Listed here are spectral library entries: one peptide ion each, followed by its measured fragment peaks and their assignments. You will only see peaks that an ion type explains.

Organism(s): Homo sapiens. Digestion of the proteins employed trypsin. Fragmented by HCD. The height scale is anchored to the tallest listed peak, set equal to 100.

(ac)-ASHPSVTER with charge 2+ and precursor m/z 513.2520
110.071 26 imm. H
173.091 2 a2
175.118 4 y1
183.076 8 b2-H2O
197.102 2 internal SH-CO
201.086 2 b2
225.098 3 internal SH
235.119 1 internal HP
310.149 2 a3
320.134 16 b3-H2O
338.144 7 b3
344.683 5 y6²⁺
404.206 4 y7-H2O²⁺
413.212 14 y7²⁺
456.728 4 y8²⁺
504.245 12 parent-H2O²⁺
591.307 6 y5
670.350 2 y6-H2O
671.334 2 y6-NH3
688.359 100 y6
825.419 13 y7
912.442 1 y8
Chance of being right: 99%

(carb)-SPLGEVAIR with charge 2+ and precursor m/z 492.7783
102.055 2 imm. E
131.045 2 b1
157.134 2 internal AI-CO
175.119 9 y1
183.149 33 internal PL-CO
185.128 6 internal AI
187.072 3 internal GE
210.087 17 b2-H2O
211.144 21 internal PL
228.098 10 b2
268.165 5 internal PLG
288.203 4 y2
313.187 4 a3
359.240 11 y3
379.234 3 y7²⁺
397.208 5 internal PLGE
427.759 96 y8²⁺
458.309 17 y4
587.351 12 y5
644.373 100 y6
757.458 39 y7
854.509 4 y8
Chance of being right: 99%